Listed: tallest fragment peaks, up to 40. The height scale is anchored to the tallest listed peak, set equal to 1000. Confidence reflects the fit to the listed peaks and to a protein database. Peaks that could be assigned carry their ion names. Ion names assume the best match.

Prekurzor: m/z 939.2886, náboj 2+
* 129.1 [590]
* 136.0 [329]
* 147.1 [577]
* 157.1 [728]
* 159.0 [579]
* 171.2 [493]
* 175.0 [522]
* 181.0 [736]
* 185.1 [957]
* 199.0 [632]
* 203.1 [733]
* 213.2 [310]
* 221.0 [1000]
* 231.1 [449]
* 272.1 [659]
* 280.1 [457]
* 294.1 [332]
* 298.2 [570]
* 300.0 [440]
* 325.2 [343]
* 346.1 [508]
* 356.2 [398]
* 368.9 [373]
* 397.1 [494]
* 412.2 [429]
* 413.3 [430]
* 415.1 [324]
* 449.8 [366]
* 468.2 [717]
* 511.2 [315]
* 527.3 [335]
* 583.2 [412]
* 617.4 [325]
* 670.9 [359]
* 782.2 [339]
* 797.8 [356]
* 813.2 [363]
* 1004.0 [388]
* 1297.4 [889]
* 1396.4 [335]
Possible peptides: no reliable match
Neutral mass: 1876.563 Da

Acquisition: Source species: Mus musculus. MS/MS acquired on Orbitrap Fusion Lumos. Fragments were measured at unit resolution, so match them within 0.5 m/z.